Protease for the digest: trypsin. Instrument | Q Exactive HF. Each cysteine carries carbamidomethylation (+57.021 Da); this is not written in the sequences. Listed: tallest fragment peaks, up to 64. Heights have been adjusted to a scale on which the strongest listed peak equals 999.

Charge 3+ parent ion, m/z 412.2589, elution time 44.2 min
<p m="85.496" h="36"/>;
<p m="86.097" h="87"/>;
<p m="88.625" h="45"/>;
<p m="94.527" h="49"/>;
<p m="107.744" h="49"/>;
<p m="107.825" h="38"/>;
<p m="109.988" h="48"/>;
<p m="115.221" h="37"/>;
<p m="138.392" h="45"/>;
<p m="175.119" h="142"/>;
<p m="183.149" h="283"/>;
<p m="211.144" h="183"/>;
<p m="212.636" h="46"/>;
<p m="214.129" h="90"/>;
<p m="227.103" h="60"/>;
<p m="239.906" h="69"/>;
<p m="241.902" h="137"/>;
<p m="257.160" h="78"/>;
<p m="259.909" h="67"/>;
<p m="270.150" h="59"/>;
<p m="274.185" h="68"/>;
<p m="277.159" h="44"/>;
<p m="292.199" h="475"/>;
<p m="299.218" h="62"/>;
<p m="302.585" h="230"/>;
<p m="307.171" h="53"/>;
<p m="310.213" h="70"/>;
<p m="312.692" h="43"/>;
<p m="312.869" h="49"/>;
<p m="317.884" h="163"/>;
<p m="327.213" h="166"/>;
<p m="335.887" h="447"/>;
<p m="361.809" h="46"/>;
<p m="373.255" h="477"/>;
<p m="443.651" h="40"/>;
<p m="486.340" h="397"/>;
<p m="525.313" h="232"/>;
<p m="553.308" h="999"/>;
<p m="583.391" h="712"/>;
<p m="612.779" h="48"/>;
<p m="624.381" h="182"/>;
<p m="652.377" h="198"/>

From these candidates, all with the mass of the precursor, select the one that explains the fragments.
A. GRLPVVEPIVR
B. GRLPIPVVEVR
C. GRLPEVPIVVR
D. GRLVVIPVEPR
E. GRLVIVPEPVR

C fits best.

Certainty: 0.99
Fragment ions:
86.097 Imm-L/I
175.119 y1
183.149 internal LP-CO
211.144 internal LP
212.636 b4²⁺
214.129 b2
227.103 internal PE
257.160 y2-NH3
274.185 y2
277.159 b5²⁺
292.199 y5²⁺
299.218 a3
310.213 internal VPI
327.213 b3
373.255 y3
486.340 y4
525.313 a5
553.308 b5
583.391 y5
624.381 a6
652.377 b6